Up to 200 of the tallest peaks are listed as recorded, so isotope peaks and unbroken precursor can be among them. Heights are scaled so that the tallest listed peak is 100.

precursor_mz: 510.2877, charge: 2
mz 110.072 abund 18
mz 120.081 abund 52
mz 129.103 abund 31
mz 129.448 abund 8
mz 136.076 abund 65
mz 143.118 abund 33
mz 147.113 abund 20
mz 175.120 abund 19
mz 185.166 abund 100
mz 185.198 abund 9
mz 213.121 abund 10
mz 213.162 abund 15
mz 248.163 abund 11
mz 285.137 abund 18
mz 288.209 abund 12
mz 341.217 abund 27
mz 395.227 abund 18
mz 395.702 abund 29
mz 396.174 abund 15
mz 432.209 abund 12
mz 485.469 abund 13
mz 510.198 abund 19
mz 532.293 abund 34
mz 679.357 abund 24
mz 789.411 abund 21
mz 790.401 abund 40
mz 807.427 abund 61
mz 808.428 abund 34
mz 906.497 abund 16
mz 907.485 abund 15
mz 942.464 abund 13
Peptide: LVQFHFTK
Est. probability: 99%
Next best: -
Modifications: none
Mass error: +0.8 ppm
Explained intensity: 71%
Cleavages seen: 7 of 7
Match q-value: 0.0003
Organism: Homo sapiens
Order not shown by the fragments: none
What each peak is: 147.113 y1, 248.163 y2, 395.227 y3, 532.293 y4, 679.357 y5, 807.427 y6, 906.497 y7, 213.162 b2, 341.217 b3, 129.103 y1-H2O, 789.411 y6-H2O, 790.401 y6-NH3, 395.702 y6-NH3 2+, 185.166 a2, 285.137 int FH, 432.209 int FHF, 110.072 imm. H, 120.081 imm. F, 808.428 y6 isotope

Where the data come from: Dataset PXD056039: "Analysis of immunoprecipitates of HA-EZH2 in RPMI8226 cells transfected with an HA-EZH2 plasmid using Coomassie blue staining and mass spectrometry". Species of origin: Homo sapiens. Anti-HA immunoprecipitation from HA-EZH2-transfected RPMI8226 cells; SDS-PAGE, Coomassie-stained bands excised, reduced/alkylated, trypsin digested; nano-LC-MS/MS on LTQ Orbitrap with 1100 HPLC. Recorded for this sample: strain: RPMI8226; material: myeloma cell line immunoprecipitate; genotype: transfected with HA-EZH2 plasmid; treatment: anti-HA immunoprecipitation (bait HA-EZH2); extract: anti-HA immunoprecipitate, SDS-PAGE gel band, trypsin digest. Proteins were digested with trypsin. Instrument = LTQ Orbitrap; fragmentation = HCD.